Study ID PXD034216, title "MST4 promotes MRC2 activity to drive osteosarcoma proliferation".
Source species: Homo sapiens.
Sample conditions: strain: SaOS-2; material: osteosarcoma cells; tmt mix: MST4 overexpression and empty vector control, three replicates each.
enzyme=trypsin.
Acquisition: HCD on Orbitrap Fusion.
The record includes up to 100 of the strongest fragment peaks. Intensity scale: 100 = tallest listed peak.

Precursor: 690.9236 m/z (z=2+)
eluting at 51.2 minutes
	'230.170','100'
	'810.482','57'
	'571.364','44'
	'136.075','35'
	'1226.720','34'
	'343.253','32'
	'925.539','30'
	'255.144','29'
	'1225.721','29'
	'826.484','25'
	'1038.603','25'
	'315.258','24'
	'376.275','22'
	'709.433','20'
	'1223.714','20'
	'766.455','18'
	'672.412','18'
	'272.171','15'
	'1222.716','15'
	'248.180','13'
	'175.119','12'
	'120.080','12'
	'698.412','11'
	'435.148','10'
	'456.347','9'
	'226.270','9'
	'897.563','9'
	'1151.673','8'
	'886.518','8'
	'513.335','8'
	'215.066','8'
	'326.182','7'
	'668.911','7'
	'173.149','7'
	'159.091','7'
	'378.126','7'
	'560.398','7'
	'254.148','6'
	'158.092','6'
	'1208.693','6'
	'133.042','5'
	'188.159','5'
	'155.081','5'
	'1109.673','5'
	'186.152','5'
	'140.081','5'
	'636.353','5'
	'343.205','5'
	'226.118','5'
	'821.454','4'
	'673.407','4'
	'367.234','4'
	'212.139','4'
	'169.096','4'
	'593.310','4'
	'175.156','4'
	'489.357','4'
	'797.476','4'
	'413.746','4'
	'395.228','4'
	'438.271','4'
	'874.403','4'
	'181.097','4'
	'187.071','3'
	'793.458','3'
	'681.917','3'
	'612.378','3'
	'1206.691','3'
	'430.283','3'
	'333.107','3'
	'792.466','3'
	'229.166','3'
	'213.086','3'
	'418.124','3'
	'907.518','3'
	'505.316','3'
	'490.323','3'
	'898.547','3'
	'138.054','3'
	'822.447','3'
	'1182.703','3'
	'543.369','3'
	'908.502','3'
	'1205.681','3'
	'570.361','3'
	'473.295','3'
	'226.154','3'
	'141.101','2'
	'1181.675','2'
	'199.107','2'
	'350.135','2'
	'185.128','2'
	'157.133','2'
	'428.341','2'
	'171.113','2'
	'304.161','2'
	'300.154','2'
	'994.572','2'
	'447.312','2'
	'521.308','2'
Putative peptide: (tmt)-LLDTPGVLAPR
Estimated probability: 99%
Mods: a TMT 6/10/11-plex tag on the N-terminus
Formula: C60[13C]4H110N15[15N]O17
Monoisotopic mass: 1379.8339 Da
Precursor error: -0.9 ppm
Intensity explained: 44%
Cleavages seen: 8 of 10
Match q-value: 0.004
Protein match: Mitochondrial ribosome-associated GTPase 1 (MTG1, Q9BT17)
Position in protein: 200-210
Peptide ends: one end was not made by the enzyme
Marked peaks:
- y1-17, 158.092
- y1, 175.119
- intact tag, 230.170
- internal-PGV, 254.148
- y2-17, 255.144
- y2, 272.171
- a1, 315.258
- y3-17, 326.182
- y3, 343.205
- b1, 343.253
- internal-PGVL, 367.234
- a2, 428.341
- internal-PGVLA, 438.271
- a3, 543.369
- b3, 571.364
- y6, 612.378
- b4, 672.412
- precursor-18(2+), 681.917
- y7, 709.433
- y8-18, 792.466
- y8-17, 793.458
- y8, 810.482
- b6, 826.484
- b9, 1109.673